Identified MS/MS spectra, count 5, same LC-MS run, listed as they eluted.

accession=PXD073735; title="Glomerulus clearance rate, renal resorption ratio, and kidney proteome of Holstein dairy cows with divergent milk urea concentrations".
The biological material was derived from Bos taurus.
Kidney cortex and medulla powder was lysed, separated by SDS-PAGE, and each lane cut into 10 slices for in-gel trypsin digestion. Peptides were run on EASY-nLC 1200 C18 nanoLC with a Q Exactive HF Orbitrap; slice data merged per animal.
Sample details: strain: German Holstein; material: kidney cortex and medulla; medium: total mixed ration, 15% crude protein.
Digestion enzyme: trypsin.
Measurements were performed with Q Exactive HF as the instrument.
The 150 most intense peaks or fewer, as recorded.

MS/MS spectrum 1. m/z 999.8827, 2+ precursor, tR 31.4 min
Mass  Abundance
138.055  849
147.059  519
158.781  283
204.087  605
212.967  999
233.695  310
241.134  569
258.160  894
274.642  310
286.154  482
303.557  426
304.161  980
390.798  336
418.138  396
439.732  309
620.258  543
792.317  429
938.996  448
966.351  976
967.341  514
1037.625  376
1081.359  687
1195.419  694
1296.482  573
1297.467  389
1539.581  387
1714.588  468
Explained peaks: [(304.161, "y2 +ER"), (620.258, "y5 +NSD"), (792.317, "y7 +GD"), (966.351, "y8 +C(pam)"), (1195.419, "y10 +ND"), (1296.482, "y11 +T"), (1539.581, "y13 +DQ"), (286.154, "b2 +WV"), (258.160, "a2"), (418.138, "internal C(pam)DQ")]
Suggested sequence: WVC(pam)DQTNDC(pam)GDNSDER
Certainty: high

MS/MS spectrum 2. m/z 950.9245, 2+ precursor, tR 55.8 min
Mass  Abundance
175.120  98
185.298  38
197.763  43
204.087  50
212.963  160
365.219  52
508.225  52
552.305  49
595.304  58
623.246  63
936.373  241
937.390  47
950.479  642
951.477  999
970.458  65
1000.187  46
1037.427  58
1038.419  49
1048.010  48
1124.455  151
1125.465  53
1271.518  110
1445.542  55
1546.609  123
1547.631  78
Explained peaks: [(175.120, "y1 +R"), (508.225, "y4 +SMD"), (623.246, "y5 +D"), (936.373, "y8 +PTD"), (1037.427, "y9 +T"), (1124.455, "y10 +S"), (1271.518, "y11 +F"), (1445.542, "y12 +C(pam)"), (1546.609, "y13 +T"), (1125.465, "y10 iso1")]
Suggested sequence: LLQTC(pam)FSTPTDDSMDR
Certainty: high

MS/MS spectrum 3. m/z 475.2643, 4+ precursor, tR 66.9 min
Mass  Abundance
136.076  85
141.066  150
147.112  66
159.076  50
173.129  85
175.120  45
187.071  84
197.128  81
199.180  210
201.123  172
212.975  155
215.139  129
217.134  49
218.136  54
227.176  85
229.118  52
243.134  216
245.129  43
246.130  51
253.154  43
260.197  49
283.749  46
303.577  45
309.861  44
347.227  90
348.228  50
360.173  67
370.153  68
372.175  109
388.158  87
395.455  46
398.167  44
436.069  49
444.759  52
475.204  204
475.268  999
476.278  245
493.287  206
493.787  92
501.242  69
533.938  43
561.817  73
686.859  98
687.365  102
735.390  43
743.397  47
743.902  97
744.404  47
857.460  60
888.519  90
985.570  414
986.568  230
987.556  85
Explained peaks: [(147.112, "y1 +K"), (888.519, "y7"), (444.759, "y7^2"), (985.570, "y8 +P"), (493.287, "y8^2"), (561.817, "y9^2 +H"), (686.859, "y11^2 +SY"), (743.397, "y12^2 +L"), (187.071, "b2 +AD"), (159.076, "a2"), (370.153, "internal SYH-H2O"), (388.158, "internal SYH"), (501.242, "internal LSYH"), (136.076, "Y immonium"), (493.787, "y8^2 iso1"), (687.365, "y11^2 iso1"), (986.568, "y8 iso1")]
Suggested sequence: ADLILSYHPPIFRPMK
Certainty: fairly high

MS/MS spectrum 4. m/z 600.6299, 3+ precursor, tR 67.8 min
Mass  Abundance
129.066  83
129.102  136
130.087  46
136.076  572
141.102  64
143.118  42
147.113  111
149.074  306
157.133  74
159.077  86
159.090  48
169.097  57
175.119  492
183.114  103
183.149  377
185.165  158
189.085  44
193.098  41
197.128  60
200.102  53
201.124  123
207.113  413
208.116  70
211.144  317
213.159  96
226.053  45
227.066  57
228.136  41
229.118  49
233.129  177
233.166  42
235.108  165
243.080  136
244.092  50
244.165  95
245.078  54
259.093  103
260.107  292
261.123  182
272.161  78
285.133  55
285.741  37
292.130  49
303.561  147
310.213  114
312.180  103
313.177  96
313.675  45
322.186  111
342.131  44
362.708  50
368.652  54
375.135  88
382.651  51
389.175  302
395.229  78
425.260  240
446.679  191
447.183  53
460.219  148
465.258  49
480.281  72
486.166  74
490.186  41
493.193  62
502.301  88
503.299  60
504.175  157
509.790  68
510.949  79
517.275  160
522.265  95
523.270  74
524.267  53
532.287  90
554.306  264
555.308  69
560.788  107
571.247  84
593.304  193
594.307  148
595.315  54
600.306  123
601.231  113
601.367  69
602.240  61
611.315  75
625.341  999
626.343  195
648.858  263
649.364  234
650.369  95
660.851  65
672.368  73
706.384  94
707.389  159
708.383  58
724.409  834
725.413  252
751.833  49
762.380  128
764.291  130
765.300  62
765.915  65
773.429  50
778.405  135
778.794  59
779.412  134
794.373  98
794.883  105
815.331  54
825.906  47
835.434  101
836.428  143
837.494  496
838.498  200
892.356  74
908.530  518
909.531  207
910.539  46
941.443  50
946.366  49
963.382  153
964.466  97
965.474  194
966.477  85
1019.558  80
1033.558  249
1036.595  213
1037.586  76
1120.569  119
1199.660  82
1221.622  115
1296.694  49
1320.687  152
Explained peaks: [(175.119, "y1 +R"), (312.180, "y2 +H"), (425.260, "y3 +L"), (554.306, "y4 +E"), (625.341, "y5 +A"), (313.177, "y5^2"), (724.409, "y6 +V"), (362.708, "y6^2"), (837.494, "y7 +L"), (908.530, "y8 +A"), (1036.595, "y9 +Q"), (1199.660, "y10 +Y"), (1296.694, "y11 +P"), (648.858, "y11^2"), (260.107, "b2 +MQ"), (375.135, "b3 +D"), (504.175, "b4 +E"), (764.291, "b6 +PY"), (892.356, "b7 +Q"), (963.382, "b8 +A"), (707.389, "y6-NH3"), (1019.558, "y9-NH3"), (509.790, "y9-H2O^2"), (762.380, "y13-NH3^2"), (825.906, "y14-H2O^2"), (243.080, "b2-NH3"), (486.166, "b4-H2O"), (946.366, "b8-NH3"), (185.165, "internal LV-CO"), (200.102, "internal QA"), (213.159, "internal LV"), (227.066, "internal DE-H2O"), (233.129, "internal PY-CO"), (244.092, "internal QD"), (245.078, "internal DE"), (261.123, "internal PY"), (292.130, "internal YQ"), (342.131, "internal DEP"), (460.219, "internal PYQA"), (672.368, "internal PYQALV"), (136.076, "Y immonium"), (555.308, "y4 iso1"), (626.343, "y5 iso1"), (649.364, "y11^2 iso1"), (725.413, "y6 iso1"), (765.300, "b6 iso1"), (838.498, "y7 iso1"), (909.531, "y8 iso1"), (910.539, "y8 iso2")]
Suggested sequence: MQDEPYQALVAELHR
Certainty: high
Probably co-isolated: TGIPIVTSPYQIHFTK (3+, m/z 601.33): y1 147.113, b2 159.077, b3 272.161, y3 395.229, y4 532.287, y6 773.429, y10 1221.622, y11 1320.687

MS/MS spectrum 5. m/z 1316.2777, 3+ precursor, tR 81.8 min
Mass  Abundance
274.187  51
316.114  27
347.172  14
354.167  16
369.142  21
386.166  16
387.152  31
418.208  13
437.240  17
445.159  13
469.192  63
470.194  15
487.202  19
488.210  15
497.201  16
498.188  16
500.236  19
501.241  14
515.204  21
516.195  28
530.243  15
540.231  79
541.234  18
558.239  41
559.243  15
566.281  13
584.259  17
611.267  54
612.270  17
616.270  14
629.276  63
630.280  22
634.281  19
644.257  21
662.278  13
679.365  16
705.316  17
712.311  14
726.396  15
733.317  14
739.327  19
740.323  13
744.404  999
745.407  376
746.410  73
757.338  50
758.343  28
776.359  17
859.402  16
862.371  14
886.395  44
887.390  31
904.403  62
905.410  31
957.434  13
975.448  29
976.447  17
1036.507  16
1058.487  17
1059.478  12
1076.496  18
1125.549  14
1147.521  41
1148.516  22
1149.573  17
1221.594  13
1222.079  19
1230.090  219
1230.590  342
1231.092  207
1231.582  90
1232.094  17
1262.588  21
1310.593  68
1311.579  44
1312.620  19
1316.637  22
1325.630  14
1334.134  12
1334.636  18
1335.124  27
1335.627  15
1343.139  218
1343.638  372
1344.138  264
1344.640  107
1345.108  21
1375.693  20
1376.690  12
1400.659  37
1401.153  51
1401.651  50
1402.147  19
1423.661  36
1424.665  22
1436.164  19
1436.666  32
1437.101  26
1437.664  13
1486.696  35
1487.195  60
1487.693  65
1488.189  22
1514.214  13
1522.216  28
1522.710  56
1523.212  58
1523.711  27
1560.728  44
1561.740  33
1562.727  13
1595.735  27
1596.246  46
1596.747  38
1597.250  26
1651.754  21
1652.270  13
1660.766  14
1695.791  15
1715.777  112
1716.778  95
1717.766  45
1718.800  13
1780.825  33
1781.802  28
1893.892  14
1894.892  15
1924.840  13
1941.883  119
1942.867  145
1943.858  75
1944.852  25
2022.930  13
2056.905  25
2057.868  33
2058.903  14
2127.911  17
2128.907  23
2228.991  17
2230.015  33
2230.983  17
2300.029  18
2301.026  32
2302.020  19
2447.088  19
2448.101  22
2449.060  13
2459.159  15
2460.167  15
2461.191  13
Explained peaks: [(274.187, "y2 +VR"), (744.404, "y6"), (1310.593, "y10"), (1423.661, "y11 +I"), (1560.728, "y12 +H"), (1780.825, "y14 +GY"), (1893.892, "y15 +L"), (2022.930, "y16 +E"), (2459.159, "y20"), (1230.090, "y20^2"), (1343.139, "y22^2 +PE"), (1436.164, "y24^2 +AD"), (1486.696, "y25^2 +T"), (1522.216, "y26^2 +A"), (1595.735, "y27^2 +F"), (487.202, "b4"), (558.239, "b5 +A"), (629.276, "b6 +A"), (757.338, "b7 +Q"), (904.403, "b8 +F"), (975.448, "b9 +A"), (1076.496, "b10 +T"), (1147.521, "b11 +A"), (1262.588, "b23^2"), (1400.659, "b25^2 +IY"), (726.396, "y6-H2O"), (1334.134, "y22-H2O^2"), (354.167, "b3-H2O"), (469.192, "b4-H2O"), (540.231, "b5-H2O"), (611.267, "b6-H2O"), (739.327, "b7-H2O"), (886.395, "b8-H2O"), (957.434, "b9-H2O"), (1058.487, "b10-H2O"), (530.243, "a5"), (316.114, "internal EDA"), (347.172, "internal AQF"), (386.166, "internal DAAQ"), (387.152, "internal EDAA"), (418.208, "internal AAQF"), (437.240, "internal EPPL"), (566.281, "internal PPLEE"), (679.365, "internal PPLEEL"), (470.194, "b4-H2O iso1"), (541.234, "b5-H2O iso1"), (559.243, "b5 iso1"), (612.270, "b6-H2O iso1"), (630.280, "b6 iso1"), (745.407, "y6 iso1"), (746.410, "y6 iso2"), (758.343, "b7 iso1"), (887.390, "b8-H2O iso1"), (905.410, "b8 iso1"), (976.447, "b9 iso1"), (1148.516, "b11 iso1"), (1230.590, "y20^2 iso1"), (1231.092, "y20^2 iso2"), (1334.636, "y22-H2O^2 iso1"), (1343.638, "y22^2 iso1"), (1344.138, "y22^2 iso2"), (1344.640, "y22^2 iso3"), (1401.153, "b25^2 iso1"), (1401.651, "b25^2 iso2"), (1402.147, "b25^2 iso3"), (1424.665, "y11 iso1"), (1436.666, "y24^2 iso1"), (1487.195, "y25^2 iso1"), (1487.693, "y25^2 iso2"), (1488.189, "y25^2 iso3"), (1522.710, "y26^2 iso1"), (1523.212, "y26^2 iso2"), (1523.711, "y26^2 iso3"), (1561.740, "y12 iso1"), (1596.246, "y27^2 iso1"), (1596.747, "y27^2 iso2"), (1597.250, "y27^2 iso3"), (1894.892, "y15 iso1"), (2460.167, "y20 iso1")]
Suggested sequence: EIEDAAQFATADPEPPLEELGYHIYC(pam)NDPPFEVR
Certainty: high